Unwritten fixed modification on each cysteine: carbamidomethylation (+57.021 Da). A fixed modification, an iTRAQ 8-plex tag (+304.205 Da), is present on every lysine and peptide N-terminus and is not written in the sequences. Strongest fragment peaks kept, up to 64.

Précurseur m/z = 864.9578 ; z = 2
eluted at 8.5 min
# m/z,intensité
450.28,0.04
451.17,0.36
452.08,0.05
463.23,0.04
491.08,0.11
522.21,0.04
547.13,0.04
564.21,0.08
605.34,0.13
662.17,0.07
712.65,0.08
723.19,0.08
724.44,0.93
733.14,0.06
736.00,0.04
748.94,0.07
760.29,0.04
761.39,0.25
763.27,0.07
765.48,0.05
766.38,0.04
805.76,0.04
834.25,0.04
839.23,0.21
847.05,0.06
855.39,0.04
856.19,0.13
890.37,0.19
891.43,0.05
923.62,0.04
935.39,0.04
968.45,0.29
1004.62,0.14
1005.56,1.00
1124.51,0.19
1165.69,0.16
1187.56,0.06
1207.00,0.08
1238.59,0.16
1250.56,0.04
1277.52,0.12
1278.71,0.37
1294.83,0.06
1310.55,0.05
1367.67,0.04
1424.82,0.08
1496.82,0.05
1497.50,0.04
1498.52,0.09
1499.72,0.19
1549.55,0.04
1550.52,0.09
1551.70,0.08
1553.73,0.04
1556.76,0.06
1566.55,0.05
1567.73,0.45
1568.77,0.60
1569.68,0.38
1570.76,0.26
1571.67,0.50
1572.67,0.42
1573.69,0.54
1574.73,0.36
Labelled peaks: 451.17 [y1+ +K] | 564.21 [y2+ +L] | 724.44 [y3+ +C] | 839.23 [y4+ +D] | 968.45 [y5+ +E] | 1124.51 [y7+ +GV] | 1238.59 [y8+ +N] | 1367.67 [y9+ +E] | 491.08 [b2+ +GE] | 605.34 [b3+ +N] | 662.17 [b4+ +G] | 761.39 [b5+ +V] | 890.37 [b6+ +E] | 1005.56 [b7+ +D] | 1165.69 [b8+ +C] | 1278.71 [b9+ +L] | 463.23 [a2+] | 1250.56 [a9+] | 856.19 [prec-H2O++] | 452.08 [y1+ M+1] | 891.43 [b6+ M+1]
Candidate: GENGVEDCLK
How sure: 99%
Precursor error: +2.1 ppm | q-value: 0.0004 | Source protein: Isoleucine--tRNA ligase, cytoplasmic (ILS1, P09436) | Precursor neutral mass: 1727.901 Da | Residues the ladder does not order: none

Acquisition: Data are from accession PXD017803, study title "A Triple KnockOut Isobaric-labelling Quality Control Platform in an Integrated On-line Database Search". Sample species: Saccharomyces cerevisiae. The study presents a quality control platform for isobaric-tag (TMTpro) quantification built on a Triple Knock-Out yeast digest standard, in which knockout channels reveal ratio compression from ion interference. Labelled standard digests are acquired with different acquisition methods to compare interference and instrument performance. Yeast digests labelled with TMTpro following the SL-TMT protocol; analysed on Orbitrap Fusion/Fusion Lumos by real-time search SPS-MS3 or high-resolution MS2. Protease: trypsin. The spectra were recorded with CID fragmentation. Fragments were measured at unit resolution, so match them within 0.5 m/z.